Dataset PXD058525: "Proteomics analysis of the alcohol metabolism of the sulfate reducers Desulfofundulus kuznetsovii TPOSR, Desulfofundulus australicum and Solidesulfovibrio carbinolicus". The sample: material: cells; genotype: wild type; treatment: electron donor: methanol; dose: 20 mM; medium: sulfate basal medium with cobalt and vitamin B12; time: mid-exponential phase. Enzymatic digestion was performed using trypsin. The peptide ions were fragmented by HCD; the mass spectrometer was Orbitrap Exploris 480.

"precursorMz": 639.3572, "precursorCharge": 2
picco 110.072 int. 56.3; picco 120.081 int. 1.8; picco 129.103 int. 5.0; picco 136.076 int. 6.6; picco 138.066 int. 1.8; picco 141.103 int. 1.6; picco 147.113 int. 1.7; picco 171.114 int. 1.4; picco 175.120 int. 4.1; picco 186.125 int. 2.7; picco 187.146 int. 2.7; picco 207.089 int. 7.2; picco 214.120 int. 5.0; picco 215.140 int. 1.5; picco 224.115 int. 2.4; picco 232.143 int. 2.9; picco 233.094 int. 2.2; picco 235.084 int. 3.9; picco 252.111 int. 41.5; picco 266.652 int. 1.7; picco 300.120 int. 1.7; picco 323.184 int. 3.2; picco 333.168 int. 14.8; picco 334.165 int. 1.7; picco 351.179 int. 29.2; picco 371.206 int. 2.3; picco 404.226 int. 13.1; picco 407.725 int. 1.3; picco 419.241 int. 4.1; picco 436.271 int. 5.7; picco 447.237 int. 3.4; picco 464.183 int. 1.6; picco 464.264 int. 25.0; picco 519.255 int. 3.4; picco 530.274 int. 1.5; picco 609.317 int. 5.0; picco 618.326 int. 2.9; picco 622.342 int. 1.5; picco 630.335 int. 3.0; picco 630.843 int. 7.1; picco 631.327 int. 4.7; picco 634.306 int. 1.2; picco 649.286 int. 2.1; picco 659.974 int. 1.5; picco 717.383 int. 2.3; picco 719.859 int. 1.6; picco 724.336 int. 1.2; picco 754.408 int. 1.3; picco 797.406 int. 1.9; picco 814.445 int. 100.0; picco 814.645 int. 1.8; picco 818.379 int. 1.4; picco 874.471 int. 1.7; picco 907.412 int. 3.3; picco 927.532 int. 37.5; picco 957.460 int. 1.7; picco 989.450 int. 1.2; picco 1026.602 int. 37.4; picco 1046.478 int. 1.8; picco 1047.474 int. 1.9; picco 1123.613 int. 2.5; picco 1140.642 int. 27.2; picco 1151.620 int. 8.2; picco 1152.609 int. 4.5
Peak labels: 814.445 [y8], 110.072 [imm H], 252.111 [b2], 927.532 [y9], 1026.602 [y10], 351.179 [b3], 1140.642 [y11], 464.264 [b4], 333.168 [b3-H2O], 404.226 [y4], 630.843 [p-NH3(2+)], 436.271 [a4], 214.120 [internal-NV], 175.120 [y1], 235.084 [b2-NH3], 447.237 [b4-NH3], 519.255 [y5], 323.184 [a3], 618.326 [y6], 232.143 [y2], 186.125 [internal-NV-CO], 1123.613 [y11-NH3], 224.115 [a2], 717.383 [y7], 797.406 [y8-NH3], 874.471 [b8], 407.725 [y8(2+)]
Likeliest peptide: HNVLPVVDATGR
Estimated confidence: 99%
Mods: none
Monoisotopic mass: 1276.6888 Da
Precursor error: +8.7 ppm
Explained intensity: 82%
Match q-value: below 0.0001
Protein: CBS domain-containing protein (C3Y92_17195, A0A4P6HQ95)
Protein positions: 119-130
Precursor neutral mass: 1276.700 Da
Residues whose order the peaks leave open: A9-T10